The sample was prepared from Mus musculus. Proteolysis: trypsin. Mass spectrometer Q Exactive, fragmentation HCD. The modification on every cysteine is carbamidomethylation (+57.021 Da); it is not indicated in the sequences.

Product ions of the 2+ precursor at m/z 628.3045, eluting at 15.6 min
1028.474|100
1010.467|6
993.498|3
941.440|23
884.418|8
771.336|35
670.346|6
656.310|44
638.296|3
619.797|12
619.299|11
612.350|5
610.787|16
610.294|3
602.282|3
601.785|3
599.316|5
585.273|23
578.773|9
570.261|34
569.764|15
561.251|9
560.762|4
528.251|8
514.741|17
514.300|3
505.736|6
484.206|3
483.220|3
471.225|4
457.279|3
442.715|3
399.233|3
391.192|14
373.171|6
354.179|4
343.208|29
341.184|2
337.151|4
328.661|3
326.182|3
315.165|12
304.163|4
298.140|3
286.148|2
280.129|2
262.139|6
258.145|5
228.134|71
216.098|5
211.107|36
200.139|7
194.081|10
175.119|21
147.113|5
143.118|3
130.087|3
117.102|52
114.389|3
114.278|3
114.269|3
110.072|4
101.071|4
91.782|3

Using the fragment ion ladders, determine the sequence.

With m/z 628.3045 and charge 2+, the precursor has a neutral mass of 1254.594 Da.

y ladder (C-terminus first), start = water + proton (19.018):
y1 175.119: +156.101 = R
y2 304.163: +129.044 = E
y3 391.192: +87.029 = S
y4 528.251: +137.059 = H
y5 585.273: +57.022 = G
y6 656.310: +71.037 = A
y7 771.336: +115.026 = D
y8 884.418: +113.082 = L/I
y9 941.440: +57.022 = G
y10 1028.474: +87.034 = S
From the final y ion to the full peptide (MH+): 227.13 = tentatively A + R, or L/I + N, or Q + V, order unknown

b-ion ladder, read starting at the N-terminus, from a single proton (1.007):
b2 228.134: +227.127 = tentatively A + R, or L/I + N, or Q + V, order unknown
b3 315.165: +87.031 = S

Sequence with mass gaps: <227.127>SGLDAGHSER. I and L are not distinguished.

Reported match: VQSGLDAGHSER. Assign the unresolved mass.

- VQ: calculated 227.127, observed 227.127
Whole peptide: calculated 1254.595 Da, measured 1254.594.

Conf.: high
Assigned peaks: 175.119 (y1); 304.163 (y2); 391.192 (y3); 528.251 (y4); 585.273 (y5); 656.310 (y6); 328.661 (y6²⁺); 771.336 (y7); 884.418 (y8); 442.715 (y8²⁺); 941.440 (y9); 471.225 (y9²⁺); 1028.474 (y10); 514.741 (y10²⁺); 578.773 (y11²⁺); 228.134 (b2); 315.165 (b3); 286.148 (y2-H2O); 638.296 (y6-H2O); 1010.467 (y10-H2O); 505.736 (y10-H2O²⁺); 569.764 (y11-H2O²⁺); 570.261 (y11-NH3²⁺); 211.107 (b2-NH3); 298.140 (b3-NH3); 354.179 (b4-H2O); 200.139 (a2); 619.299 (p-H2O²⁺); 619.797 (p-NH3²⁺); 216.098 (int. QS); 258.145 (int. SGL); 373.171 (int. SGLD); 101.071 (imm. Q); 110.072 (imm. H)